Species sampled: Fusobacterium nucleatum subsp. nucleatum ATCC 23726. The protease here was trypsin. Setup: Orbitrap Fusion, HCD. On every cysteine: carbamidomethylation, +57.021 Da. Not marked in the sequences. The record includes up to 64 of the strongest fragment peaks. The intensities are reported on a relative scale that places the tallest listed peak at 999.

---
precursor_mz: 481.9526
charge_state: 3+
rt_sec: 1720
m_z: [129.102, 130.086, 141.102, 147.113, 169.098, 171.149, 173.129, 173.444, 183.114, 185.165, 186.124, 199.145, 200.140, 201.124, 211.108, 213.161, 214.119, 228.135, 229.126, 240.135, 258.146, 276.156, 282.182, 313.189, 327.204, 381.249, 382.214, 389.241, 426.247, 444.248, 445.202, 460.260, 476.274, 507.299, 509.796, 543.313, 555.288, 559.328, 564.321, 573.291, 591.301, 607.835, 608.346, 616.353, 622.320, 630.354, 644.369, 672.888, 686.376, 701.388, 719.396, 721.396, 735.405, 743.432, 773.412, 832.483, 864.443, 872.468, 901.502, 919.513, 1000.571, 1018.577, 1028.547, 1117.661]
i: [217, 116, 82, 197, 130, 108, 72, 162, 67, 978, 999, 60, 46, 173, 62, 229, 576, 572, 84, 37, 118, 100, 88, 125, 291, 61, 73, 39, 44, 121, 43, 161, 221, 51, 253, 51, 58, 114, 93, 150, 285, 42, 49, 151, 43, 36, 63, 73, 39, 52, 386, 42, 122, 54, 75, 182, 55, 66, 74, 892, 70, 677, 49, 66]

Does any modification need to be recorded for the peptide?
No, none.

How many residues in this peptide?
Residue count: 13.

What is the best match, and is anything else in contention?
VLNVVSIKDSLEK
Assignment confidence: 0.99
Runners-up: -

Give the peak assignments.
129.10,y1-H2O
130.09,y1-NH3
147.11,y1
171.15,int. VV-CO
173.13,int. SI-CO
183.11,int. SI-H2O
185.17,a2
186.12,int. NV-CO
199.15,int. VV
200.14,int. LN-CO
201.12,int. SI
213.16,b2
214.12,int. NV
228.14,int. LN
258.15,y2-H2O
276.16,y2
313.19,int. NVV
327.20,b3
389.24,y3
444.25,int. SIKD
460.26,y8++
476.27,y4
509.80,y9++
559.33,y10++
573.29,y5-H2O
591.30,y5
607.84,y11-NH3++
616.35,y11++
672.89,y12++
701.39,y6-H2O
719.40,y6
832.48,y7
901.50,y8-H2O
919.51,y8
1000.57,y9-H2O
1018.58,y9
1117.66,y10